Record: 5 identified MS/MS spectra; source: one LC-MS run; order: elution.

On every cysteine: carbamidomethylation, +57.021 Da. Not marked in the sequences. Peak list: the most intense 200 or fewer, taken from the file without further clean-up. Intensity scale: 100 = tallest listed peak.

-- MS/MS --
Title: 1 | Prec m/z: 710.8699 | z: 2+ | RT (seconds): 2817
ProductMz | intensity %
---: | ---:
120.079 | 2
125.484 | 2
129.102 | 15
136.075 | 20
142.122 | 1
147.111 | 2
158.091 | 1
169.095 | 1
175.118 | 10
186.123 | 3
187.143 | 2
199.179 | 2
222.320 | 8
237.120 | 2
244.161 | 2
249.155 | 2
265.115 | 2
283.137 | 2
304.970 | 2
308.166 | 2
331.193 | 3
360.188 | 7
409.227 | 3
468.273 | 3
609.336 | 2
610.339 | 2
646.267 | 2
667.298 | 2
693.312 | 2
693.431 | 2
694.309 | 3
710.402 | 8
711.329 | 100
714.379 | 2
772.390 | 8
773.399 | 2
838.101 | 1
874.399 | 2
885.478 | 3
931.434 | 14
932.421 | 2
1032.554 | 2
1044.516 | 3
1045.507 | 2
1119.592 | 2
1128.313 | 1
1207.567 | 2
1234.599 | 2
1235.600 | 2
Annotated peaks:
* 120.079 = Imm-F
* 136.075 = Imm-Y
* 158.091 = y1-NH3
* 169.095 = b2-NH3
* 175.118 = y1
* 186.123 = b2
* 283.137 = b3-H2O
* 409.227 = y3
* 609.336 = y5
* 610.339 = y5 isotope
* 772.390 = y6
* 773.399 = y6 isotope
* 885.478 = y7
* 1032.554 = y8
* 1119.592 = y9
* 1234.599 = y10
* 1235.600 = y10 isotope
Peptide matches:
- GKDSFLYSLPHR at M+1 [99%]
Mods: none
Bond coverage: 8 of 11
Taxon: Mus musculus
Precursor neutral mass: 1419.725 Da (M+1 peak)

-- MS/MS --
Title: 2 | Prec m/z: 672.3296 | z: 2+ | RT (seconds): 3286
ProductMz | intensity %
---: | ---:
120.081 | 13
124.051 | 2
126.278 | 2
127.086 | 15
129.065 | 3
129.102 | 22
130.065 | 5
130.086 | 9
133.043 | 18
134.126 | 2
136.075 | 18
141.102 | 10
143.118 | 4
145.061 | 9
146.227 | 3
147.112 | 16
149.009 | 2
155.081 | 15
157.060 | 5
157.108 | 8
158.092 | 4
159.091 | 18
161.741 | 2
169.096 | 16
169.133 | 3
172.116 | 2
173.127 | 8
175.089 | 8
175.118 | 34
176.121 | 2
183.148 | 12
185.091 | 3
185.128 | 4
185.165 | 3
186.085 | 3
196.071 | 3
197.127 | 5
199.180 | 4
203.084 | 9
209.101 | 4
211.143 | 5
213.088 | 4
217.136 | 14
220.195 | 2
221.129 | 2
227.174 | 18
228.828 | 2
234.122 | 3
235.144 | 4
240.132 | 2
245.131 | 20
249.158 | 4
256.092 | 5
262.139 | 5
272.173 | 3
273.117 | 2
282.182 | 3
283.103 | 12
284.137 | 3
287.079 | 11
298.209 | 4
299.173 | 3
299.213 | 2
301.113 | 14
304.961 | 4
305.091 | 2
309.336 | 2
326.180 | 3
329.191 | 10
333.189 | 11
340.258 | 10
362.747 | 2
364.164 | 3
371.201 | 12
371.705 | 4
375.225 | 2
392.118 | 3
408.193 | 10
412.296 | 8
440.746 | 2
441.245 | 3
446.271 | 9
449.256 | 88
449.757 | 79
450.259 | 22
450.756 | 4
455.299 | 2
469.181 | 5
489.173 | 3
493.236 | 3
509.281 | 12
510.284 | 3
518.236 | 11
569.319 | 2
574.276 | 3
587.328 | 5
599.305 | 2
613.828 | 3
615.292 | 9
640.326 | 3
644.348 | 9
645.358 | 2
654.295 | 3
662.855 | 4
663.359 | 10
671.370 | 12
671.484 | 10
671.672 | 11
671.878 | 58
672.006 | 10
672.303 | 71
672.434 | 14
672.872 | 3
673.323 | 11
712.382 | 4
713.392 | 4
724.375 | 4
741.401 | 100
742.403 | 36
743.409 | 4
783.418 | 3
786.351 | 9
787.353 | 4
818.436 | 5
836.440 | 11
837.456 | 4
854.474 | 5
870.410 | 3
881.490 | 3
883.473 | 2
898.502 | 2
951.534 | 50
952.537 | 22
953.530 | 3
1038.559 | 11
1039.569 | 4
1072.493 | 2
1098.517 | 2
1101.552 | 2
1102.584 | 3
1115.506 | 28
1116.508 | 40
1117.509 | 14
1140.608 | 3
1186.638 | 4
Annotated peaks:
* 120.081 = Imm-F
* 133.043 = Imm-C(cam)
* 145.061 = b2
* 157.108 = y1-H2O
* 158.092 = y1-NH3
* 175.118 = y1
* 176.121 = y1 isotope
* 287.079 = b3-H2O
* 305.091 = b3
* 371.201 = y7++
* 371.705 = y7++ isotope
* 392.118 = b4
* 489.173 = b5
* 587.328 = y5
* 644.348 = y6
* 724.375 = y7-NH3
* 741.401 = y7
* 742.403 = y7 isotope
* 743.409 = y7 2nd isotope
* 837.456 = y8-NH3
* 854.474 = y8
* 951.534 = y9
* 952.537 = y9 isotope
* 1038.559 = y10
* 1039.569 = y10 isotope
Peptide matches:
- GSCSPLPGPPFAR at M+1 [99%]
Mods: only the fixed ones
Bond coverage: 8 of 12
Taxon: Mus musculus
Precursor neutral mass: 1342.645 Da (M+1 peak)

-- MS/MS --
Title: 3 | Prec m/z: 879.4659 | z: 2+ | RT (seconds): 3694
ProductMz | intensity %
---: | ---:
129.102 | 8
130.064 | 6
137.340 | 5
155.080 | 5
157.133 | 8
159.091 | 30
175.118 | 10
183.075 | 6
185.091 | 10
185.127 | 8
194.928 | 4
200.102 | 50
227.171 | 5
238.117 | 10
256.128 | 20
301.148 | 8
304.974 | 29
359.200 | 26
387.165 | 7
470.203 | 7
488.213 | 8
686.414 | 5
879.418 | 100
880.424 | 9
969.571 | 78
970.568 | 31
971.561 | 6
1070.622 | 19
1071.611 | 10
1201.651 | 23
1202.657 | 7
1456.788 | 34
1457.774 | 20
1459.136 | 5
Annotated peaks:
* 175.118 = y1
* 183.075 = b2-NH3
* 185.091 = PS internal
* 200.102 = b2
* 238.117 = PSA-H2O internal
* 256.128 = PSA internal
* 301.148 = b3
* 359.200 = y3
* 387.165 = PSAM internal
* 488.213 = PSAMT internal
* 686.414 = y6
* 969.571 = y9
* 970.568 = y9 isotope
* 1070.622 = y10
* 1201.651 = y11
* 1202.657 = y11 isotope
* 1456.788 = y14
Peptide matches:
- AQTPSAMTPSVITLPSR at M+1 [99%]
Mods: none
Bond coverage: 8 of 16
Precursor neutral mass: 1756.917 Da (M+1 peak)

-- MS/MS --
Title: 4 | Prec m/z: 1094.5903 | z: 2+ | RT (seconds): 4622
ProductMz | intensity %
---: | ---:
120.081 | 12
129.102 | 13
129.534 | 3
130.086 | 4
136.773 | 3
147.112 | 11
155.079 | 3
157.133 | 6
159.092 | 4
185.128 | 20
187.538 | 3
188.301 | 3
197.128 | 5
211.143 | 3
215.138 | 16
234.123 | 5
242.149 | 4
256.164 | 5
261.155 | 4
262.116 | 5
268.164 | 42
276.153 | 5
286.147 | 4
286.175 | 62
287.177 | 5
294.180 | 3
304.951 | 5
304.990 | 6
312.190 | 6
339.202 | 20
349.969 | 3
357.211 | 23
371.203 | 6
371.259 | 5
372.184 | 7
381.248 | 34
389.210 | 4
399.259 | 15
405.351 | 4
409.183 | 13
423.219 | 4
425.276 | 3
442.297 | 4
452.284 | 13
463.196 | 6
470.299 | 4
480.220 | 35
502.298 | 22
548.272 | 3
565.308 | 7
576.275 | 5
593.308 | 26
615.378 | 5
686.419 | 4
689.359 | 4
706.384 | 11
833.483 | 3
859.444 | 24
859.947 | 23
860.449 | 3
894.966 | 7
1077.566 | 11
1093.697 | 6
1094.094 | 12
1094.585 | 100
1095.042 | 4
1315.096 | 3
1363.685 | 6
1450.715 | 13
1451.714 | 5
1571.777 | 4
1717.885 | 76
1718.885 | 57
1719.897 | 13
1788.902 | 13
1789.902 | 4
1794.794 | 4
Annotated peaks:
* 120.081 = Imm-F
* 129.102 = y1-H2O
* 130.086 = y1-NH3
* 147.112 = y1
* 155.079 = PG internal
* 157.133 = a2
* 185.128 = b2
* 197.128 = LT-H2O internal
* 211.143 = PL internal
* 215.138 = LT internal
* 268.164 = b3-H2O
* 276.153 = y2
* 286.175 = b3
* 287.177 = b3 isotope
* 339.202 = LAPG internal
* 381.248 = b4-H2O
* 399.259 = b4
* 423.219 = y3
* 442.297 = a5
* 452.284 = b5-H2O
* 470.299 = b5
* 859.444 = y16++
* 859.947 = y16++ isotope
* 860.449 = y16++ 2nd isotope
* 894.966 = y17++
* 1094.094 = precursor++
* 1363.685 = y12
* 1450.715 = y13
* 1451.714 = y13 isotope
* 1717.885 = y16
* 1718.885 = y16 isotope
* 1719.897 = y16 2nd isotope
* 1788.902 = y17
* 1789.902 = y17 isotope
Peptide matches:
- ALTLAPGLSPARPLFGSDFEK at M+1 [90%]
Mods: none
Bond coverage: 9 of 20
Taxon: Mus musculus
Precursor neutral mass: 2187.166 Da (M+1 peak)

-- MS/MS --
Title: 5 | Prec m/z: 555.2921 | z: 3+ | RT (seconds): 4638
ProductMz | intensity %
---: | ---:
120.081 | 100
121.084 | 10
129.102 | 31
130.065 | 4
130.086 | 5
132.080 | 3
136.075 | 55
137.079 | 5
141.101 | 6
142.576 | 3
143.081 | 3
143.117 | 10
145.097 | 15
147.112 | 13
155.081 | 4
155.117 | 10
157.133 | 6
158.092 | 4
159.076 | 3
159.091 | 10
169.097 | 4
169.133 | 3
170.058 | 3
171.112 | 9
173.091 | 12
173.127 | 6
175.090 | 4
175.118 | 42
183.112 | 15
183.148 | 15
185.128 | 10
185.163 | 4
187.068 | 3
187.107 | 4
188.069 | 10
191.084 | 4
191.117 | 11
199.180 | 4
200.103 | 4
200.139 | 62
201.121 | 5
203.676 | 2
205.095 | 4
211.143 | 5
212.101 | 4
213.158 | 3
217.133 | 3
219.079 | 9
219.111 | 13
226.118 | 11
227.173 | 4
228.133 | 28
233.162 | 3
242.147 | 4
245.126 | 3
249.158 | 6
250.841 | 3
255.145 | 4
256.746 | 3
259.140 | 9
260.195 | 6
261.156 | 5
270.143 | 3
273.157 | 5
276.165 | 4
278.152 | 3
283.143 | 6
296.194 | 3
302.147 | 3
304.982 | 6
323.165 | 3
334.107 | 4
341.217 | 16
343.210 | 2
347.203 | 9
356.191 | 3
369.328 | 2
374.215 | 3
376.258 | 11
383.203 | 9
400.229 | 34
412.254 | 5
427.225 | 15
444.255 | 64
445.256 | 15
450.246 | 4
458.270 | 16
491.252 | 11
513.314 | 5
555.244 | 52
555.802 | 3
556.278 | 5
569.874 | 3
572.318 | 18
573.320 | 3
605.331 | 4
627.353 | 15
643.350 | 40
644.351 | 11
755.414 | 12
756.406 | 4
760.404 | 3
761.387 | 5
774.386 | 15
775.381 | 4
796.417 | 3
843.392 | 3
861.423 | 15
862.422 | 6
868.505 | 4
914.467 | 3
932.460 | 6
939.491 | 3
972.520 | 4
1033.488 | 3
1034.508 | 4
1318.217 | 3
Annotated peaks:
* 120.081 = Imm-F
* 121.084 = Imm-F isotope
* 141.101 = PA-CO internal
* 145.097 = AT-CO internal
* 155.081 = AT-H2O internal
* 157.133 = LA-CO internal
* 158.092 = y1-NH3
* 159.076 = AS internal
* 169.097 = PA internal
* 173.091 = AT internal
* 175.118 = y1
* 185.128 = LA internal
* 191.084 = SM-CO internal
* 191.117 = AF-CO internal
* 199.180 = LL-CO internal
* 200.103 = AQ internal
* 200.139 = a2
* 219.079 = SM internal
* 219.111 = AF internal
* 226.118 = QP internal
* 227.173 = LL internal
* 228.133 = b2
* 259.140 = y2-NH3
* 270.143 = PAT internal
* 276.165 = y2
* 341.217 = b3
* 347.203 = y3
* 412.254 = b4
* 427.225 = y4-NH3
* 444.255 = y4
* 445.256 = y4 isotope
* 572.318 = y5
* 573.320 = y5 isotope
* 643.350 = y6
* 644.351 = y6 isotope
* 774.386 = y7
* 861.423 = y8
* 862.422 = y8 isotope
* 932.460 = y9
Peptide matches:
- NLLAFATASMAQPATR at M+1 [99%]
Mods: none
Bond coverage: 12 of 15
Taxon: Mus musculus
Precursor neutral mass: 1662.854 Da (M+1 peak)

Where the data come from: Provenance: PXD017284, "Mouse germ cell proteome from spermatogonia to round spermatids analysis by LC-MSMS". Organism of origin: Mus musculus. Sample details: material: male germ cells; fraction: fraction 5. The protease used was trypsin. MS2 spectra: HCD, acquired on Q Exactive HF.